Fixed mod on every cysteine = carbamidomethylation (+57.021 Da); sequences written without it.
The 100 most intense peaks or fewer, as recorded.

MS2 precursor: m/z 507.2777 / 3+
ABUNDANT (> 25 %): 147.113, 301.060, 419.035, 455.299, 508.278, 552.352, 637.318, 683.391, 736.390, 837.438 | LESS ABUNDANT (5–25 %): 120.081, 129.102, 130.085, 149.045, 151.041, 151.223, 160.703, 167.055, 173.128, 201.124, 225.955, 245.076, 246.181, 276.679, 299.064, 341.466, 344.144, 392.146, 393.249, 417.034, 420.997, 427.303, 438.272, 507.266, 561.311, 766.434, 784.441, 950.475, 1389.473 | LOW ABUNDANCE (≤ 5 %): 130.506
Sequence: KLNVPMTVEDFVK
P(correct): 99%
PTMs: none
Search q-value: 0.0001
Stretches of unproven order: K1-V4, E9-D10
Annotated peaks: 120.081 [immonium F], 129.102 [y1-H2O], 130.085 [y1-NH3], 147.113 [y1], 173.128 [int(TV-CO)], 201.124 [int(TV)], 245.076 [int(ED)], 246.181 [y2], 276.679 [b5^2+], 344.144 [int(VED)], 392.146 [int(EDF)], 393.249 [y3], 427.303 [a4], 438.272 [b4-NH3], 455.299 [b4], 552.352 [b5], 637.318 [y5], 683.391 [b6], 736.390 [y6], 766.434 [b7-H2O], 784.441 [b7], 837.438 [y7], 950.475 [y8-H2O]

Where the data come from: Organisms in this study: Spodoptera frugiperda and Trichoplusia ni. Conditions of this sample: strain: High Five; material: cells; extract: tryptic peptides, high pH reversed-phase prefractionated; method: MaxQuant Andromeda peak list, HCD FTMS. Protein digestion was performed with trypsin. The peak lists were processed by MaxQuant, which moves fragments of known charge to their 1+ m/z.